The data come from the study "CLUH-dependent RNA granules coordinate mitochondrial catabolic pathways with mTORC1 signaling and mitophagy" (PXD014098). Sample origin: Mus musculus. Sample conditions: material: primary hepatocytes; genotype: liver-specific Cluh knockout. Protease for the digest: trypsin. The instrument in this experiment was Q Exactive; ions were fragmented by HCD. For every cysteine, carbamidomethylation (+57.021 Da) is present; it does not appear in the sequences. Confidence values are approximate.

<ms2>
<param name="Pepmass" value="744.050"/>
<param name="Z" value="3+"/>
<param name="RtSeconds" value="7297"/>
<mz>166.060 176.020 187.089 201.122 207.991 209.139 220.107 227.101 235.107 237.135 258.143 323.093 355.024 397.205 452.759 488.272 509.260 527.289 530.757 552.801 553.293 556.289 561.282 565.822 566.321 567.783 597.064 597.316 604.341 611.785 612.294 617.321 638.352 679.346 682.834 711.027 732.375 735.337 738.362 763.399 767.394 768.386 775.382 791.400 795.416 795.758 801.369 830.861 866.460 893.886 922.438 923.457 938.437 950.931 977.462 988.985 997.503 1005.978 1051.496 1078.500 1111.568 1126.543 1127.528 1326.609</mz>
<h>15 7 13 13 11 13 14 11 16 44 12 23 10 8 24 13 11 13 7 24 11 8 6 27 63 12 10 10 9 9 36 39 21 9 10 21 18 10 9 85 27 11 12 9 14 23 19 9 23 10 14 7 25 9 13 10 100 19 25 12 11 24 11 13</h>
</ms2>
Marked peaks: y6 (638.352); y7 (767.394); y8 (866.460); y9 (997.503); y10 (1126.543); y19+++ (711.027); b2 (237.135); b8++ (452.759); b9++ (488.272); b10++ (552.801); b11++ (617.321); b12++ (682.834); b13++ (732.375); y18-NH3++ (988.985); b18-NH3++ (977.462); a2 (209.139); internal SGL (258.143)
Putative IDs:
1) VHGLRNVQAEEMVEFSSGLK	0.90
Molecular formula: C96H156N28O31S; Bond coverage: 9 of 19; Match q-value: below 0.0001; Stretches of unproven order: G3-Q8, F15-K20